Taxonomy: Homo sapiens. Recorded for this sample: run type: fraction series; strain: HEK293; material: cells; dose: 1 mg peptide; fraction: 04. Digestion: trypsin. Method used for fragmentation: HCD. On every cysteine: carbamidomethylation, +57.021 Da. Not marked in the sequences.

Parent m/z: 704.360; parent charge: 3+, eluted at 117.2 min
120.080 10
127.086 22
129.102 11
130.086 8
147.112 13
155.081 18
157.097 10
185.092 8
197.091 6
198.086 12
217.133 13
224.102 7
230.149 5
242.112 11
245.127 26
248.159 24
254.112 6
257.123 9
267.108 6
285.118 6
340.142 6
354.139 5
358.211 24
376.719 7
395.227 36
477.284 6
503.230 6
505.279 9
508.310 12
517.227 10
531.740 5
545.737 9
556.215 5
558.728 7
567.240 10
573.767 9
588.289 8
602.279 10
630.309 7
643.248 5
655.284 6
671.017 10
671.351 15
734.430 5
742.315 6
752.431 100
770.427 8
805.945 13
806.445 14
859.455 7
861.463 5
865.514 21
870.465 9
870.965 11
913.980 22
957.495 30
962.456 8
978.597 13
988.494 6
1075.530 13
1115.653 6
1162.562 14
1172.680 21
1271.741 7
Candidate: (+43.01)-GPSSEAMHVGHLIPFIFTK
ID confidence: near certain
PTMs: carbamylation on the N-terminus; Calculated mass: 2110.0670 Da; Share of listed intensity explained: 72%; Cleavages seen: 16 of 18; Neutral mass: 2110.058 Da
Peak assignments:
mz,ion
147.112,y1
248.159,y2
395.227,y3
508.310,y4
752.431,y6
376.719,y6^2
865.514,y7
978.597,y8
1115.653,y9
1172.680,y10
1271.741,y11
770.427,y13^2
805.945,y14^2
870.465,y15^2
913.980,y16^2
957.495,y17^2
671.017,y18^3
198.086,b2
285.118,b3
567.240,b11^2
129.102,y1-H2O
130.086,y1-NH3
230.149,y2-H2O
861.463,y15-H2O^2
267.108,b3-H2O
354.139,b4-H2O
257.123,a3
157.097,internal-VG
185.092,internal-PS
217.133,internal-PF-CO
245.127,internal-PF
340.142,internal-AMH
358.211,internal-IPF
505.279,internal-PFIF
120.080,F immonium
671.351,y18^3 iso1
806.445,y14^2 iso1
870.965,y15^2 iso1